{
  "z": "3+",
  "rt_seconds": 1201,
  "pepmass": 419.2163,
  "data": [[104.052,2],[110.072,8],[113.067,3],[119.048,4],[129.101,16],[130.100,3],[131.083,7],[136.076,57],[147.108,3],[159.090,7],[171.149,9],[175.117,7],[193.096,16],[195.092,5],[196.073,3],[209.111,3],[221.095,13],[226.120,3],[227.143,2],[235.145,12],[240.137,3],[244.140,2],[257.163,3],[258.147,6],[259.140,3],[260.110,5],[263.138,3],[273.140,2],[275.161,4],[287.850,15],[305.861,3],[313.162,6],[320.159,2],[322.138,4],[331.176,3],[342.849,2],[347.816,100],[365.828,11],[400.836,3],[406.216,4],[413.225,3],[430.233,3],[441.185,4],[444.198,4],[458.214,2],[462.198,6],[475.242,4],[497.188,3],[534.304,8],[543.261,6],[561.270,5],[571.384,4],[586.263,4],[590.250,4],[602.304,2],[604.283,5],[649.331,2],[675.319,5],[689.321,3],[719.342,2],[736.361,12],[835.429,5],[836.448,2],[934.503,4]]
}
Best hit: TGYVVSDKMQK, confident, 99%
Chemical formula: C54H90N14O18S
Calculated mass: 1254.6278 Da
Intensity explained: 29%
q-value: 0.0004
Source protein: Small ribosomal subunit protein uS17 (rpsQ, Q8NSZ7)
Residues: 18-28
Species: Corynebacterium glutamicum
Peak assignments:
mz,ion
104.052,M immonium
129.101,y1-H2O
131.083,a2
136.076,Y immonium
258.147,y2-NH3
259.140,y4-NH3 2+
320.159,internal-GYV
322.138,b3
462.198,internal-SDKM
534.304,y4
649.331,y5
719.342,y6-NH3
736.361,y6
835.429,y7
934.503,y8

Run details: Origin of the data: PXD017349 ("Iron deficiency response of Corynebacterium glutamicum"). Sample source (organism): Corynebacterium glutamicum ATCC 13032. Conditions of this sample: strain: ATCC 13032; genotype: wild type; material: cells; medium: glucose minimal medium; time: late exponential phase; treatment: regular iron; dose: 36 µM iron. The sample was digested using trypsin. Instrument for these spectra: TripleTOF 6600.